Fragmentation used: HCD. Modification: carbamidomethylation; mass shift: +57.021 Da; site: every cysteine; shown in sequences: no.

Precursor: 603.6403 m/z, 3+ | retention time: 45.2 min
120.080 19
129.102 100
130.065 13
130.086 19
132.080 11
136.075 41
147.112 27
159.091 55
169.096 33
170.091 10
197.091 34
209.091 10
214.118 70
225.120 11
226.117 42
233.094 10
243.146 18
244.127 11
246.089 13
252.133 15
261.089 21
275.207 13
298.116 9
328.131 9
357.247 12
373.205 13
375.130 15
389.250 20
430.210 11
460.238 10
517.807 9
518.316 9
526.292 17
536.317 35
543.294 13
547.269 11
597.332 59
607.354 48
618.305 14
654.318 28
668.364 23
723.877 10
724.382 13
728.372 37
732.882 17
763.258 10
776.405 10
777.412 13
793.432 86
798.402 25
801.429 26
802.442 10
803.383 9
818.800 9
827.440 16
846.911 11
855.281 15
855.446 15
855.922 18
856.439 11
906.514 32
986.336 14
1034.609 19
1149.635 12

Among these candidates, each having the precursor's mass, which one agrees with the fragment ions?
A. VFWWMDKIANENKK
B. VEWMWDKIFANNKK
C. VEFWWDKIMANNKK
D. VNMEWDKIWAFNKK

D.

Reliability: 0.99
Annotation: 147.11: y1; 275.21: y2; 389.25: y3; 536.32: y4; 607.35: y5; 793.43: y6; 906.51: y7; 1034.61: y8; 517.81: y8²⁺; 1149.64: y9; 668.36: y10²⁺; 732.88: y11²⁺; 798.40: y12²⁺; 214.12: b2; 129.10: y1-H2O; 130.09: y1-NH3; 776.41: y6-NH3; 723.88: y11-H2O²⁺; 846.91: y13-NH3²⁺; 197.09: b2-NH3; 328.13: b3-NH3; 233.09: ME-CO internal; 243.15: NK internal; 244.13: DK internal; 246.09: NM internal; 261.09: ME internal; 375.13: NME internal; 430.21: WDK internal; 543.29: WDKI internal; 120.08: imm(F); 159.09: imm(W); 724.38: y11-H2O²⁺ isotope